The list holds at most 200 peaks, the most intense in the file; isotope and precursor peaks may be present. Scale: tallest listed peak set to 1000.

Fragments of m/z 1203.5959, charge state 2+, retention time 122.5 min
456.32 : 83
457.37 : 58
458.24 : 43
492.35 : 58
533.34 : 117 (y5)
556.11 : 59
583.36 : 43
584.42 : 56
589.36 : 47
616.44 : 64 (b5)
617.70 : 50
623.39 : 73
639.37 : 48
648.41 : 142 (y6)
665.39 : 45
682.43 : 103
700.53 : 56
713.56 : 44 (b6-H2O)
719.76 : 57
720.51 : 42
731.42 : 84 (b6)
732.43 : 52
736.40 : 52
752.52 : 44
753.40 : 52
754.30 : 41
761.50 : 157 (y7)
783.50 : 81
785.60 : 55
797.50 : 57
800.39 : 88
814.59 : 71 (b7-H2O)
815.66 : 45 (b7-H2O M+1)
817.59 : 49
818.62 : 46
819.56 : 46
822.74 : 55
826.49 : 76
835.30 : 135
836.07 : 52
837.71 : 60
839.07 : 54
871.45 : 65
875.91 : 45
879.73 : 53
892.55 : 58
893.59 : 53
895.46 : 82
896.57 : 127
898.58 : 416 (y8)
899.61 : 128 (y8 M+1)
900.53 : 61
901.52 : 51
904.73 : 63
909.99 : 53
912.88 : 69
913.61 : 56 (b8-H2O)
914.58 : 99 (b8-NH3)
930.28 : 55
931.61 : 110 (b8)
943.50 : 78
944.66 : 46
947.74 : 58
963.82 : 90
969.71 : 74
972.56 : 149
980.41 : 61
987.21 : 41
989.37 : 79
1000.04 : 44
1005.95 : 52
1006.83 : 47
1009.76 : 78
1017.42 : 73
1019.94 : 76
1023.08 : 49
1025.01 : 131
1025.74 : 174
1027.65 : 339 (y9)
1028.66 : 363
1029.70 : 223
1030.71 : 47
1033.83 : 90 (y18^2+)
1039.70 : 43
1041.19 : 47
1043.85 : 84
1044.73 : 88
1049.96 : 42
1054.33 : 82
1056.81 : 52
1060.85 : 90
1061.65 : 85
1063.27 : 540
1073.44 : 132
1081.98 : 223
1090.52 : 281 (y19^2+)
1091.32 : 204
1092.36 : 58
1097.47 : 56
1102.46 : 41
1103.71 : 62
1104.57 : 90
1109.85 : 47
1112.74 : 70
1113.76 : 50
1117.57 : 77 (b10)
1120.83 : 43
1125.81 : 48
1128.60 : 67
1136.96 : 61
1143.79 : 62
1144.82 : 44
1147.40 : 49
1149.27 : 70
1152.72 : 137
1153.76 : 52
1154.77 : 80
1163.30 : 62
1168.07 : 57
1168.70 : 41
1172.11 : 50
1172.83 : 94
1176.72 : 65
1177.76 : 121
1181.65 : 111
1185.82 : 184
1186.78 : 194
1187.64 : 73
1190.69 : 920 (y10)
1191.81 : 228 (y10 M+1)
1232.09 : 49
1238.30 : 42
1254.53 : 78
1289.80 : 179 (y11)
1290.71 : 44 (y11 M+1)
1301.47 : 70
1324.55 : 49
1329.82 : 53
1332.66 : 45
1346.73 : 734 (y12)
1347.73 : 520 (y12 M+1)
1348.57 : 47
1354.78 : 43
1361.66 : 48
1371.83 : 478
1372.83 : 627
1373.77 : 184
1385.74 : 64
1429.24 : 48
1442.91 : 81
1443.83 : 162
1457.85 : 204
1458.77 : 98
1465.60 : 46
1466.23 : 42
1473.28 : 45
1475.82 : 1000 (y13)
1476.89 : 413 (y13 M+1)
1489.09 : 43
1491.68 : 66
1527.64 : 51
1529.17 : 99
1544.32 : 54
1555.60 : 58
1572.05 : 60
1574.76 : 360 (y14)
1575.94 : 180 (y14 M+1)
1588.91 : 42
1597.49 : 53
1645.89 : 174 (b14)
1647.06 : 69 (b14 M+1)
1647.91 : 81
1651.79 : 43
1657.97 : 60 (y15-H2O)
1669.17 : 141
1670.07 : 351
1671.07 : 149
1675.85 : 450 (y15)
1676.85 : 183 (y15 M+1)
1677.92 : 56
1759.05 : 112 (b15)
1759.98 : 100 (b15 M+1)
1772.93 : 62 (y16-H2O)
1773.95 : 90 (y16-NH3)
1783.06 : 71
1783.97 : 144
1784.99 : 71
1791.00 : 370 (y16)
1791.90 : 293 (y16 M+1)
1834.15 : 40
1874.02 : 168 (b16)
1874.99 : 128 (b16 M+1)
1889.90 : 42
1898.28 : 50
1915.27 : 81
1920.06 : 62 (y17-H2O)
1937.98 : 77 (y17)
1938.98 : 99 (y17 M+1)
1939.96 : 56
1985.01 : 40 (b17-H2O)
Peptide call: LLNQFDTVEGVYEHLDEISGK (99%)
Modified residues: none
Precursor mass error: +0.9 ppm
Bonds covered: 15 of 20
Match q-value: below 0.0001
Observed mass: 2405.177 Da

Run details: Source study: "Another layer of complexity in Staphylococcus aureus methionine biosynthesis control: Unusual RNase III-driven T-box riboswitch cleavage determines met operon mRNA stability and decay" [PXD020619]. Species of origin: Staphylococcus aureus subsp. aureus str. Newman. Conditions of this sample: strain: Newman; material: cells; medium: chemically defined medium without methionine; treatment: methionine addition after methionine deprivation; dose: 10 mM methionine; time: 240 min after methionine addition; method: Orbitrap Elite, label-free. Digest: trypsin. Ion dissociation was performed by CID. Fragment tolerance: 0.5 m/z.